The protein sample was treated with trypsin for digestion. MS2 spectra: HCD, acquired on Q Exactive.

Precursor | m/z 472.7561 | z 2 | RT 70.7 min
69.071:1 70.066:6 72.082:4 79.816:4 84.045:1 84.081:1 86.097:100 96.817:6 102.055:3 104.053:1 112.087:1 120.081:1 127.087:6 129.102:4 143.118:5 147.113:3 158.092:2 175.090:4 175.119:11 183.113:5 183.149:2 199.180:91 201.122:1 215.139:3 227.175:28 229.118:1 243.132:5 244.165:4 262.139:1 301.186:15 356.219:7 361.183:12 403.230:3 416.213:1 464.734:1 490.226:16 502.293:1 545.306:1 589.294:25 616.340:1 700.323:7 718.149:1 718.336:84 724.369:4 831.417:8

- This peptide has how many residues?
  Residues: 8.

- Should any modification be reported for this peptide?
  No modification to report.

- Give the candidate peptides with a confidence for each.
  {"LIEVEGER": "high, 99%"}

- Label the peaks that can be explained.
    86.10 imm. L/I
  199.18 a2
  718.34 y6
  227.18 b2
  589.29 y5
  490.23 y4
  361.18 y3
  175.12 y1
  831.42 y7
  700.32 y6-H2O
  356.22 b3
  243.13 int(IE)
  72.08 imm. V
  215.14 int(IE-CO)
  102.06 imm. E
  158.09 y1-NH3
  84.05 imm. E-H2O
  416.21 y7 2+
  229.12 int(EV)
  112.09 imm. R-NH3
  201.12 int(EV-CO)

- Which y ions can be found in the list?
  y1, y3, y4, y5, y6 and y7.

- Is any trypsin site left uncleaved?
  The peptide contains none.

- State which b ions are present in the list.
  b2 and b3.